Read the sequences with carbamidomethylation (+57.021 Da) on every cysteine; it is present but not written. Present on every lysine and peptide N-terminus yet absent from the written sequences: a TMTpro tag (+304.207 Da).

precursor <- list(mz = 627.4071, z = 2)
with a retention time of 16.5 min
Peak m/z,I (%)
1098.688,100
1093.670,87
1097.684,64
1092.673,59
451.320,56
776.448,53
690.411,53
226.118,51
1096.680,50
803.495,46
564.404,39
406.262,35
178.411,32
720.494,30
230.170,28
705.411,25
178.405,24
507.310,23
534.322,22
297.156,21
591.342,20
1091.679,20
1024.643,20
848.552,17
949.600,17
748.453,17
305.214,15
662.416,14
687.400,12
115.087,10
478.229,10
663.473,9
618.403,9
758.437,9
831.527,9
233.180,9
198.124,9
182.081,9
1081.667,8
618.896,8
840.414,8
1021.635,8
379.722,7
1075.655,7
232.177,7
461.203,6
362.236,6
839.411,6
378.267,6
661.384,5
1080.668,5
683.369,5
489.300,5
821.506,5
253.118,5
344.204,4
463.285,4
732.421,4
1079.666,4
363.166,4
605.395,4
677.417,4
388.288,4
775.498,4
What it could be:
1) TGAAVVK (70%)
2) anything else (30%)
Labelled peaks: 305.214 [whole tag] | 378.267 [a1] | 406.262 [b1] | 451.320 [y1] | 463.285 [b2] | 534.322 [b3] | 618.403 [p-18(2+)] | 618.896 [p-17(2+)] | 720.494 [y4] | 775.498 [a6] | 803.495 [b6] | 831.527 [y6-17] | 848.552 [y6]

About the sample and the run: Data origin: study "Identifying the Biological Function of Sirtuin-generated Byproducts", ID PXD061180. Taxon: Homo sapiens. Digestion protease: trypsin. The peptide ions were fragmented by HCD; the mass spectrometer was Orbitrap Fusion Lumos.